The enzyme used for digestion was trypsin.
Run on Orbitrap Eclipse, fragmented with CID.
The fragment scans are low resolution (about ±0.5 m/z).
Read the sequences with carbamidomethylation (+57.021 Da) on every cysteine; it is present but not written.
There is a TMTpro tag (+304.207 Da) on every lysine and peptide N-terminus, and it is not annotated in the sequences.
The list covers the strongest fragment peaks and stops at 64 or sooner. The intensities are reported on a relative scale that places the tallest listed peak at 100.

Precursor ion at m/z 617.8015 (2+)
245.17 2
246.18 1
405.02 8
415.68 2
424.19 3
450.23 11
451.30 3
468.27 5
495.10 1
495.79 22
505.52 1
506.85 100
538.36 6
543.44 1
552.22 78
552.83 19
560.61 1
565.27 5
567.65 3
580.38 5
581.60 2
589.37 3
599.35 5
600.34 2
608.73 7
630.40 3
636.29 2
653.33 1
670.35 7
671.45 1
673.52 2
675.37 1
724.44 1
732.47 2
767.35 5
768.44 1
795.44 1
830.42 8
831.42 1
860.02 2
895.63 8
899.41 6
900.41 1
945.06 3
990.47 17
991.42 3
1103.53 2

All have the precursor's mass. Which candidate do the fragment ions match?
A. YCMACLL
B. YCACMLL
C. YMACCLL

(C)

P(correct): 0.99
Matched peaks:
y2 245.17
y4 565.27
y5 636.29
y6 767.35
b1 468.27
b2 599.35
b3 670.35
b4 830.42
b5 990.47
b6 1103.53
precursor-H2O++ 608.73
b2 isotope 600.34
b3 isotope 671.45
y6 isotope 768.44
b4 isotope 831.42
b5 isotope 991.42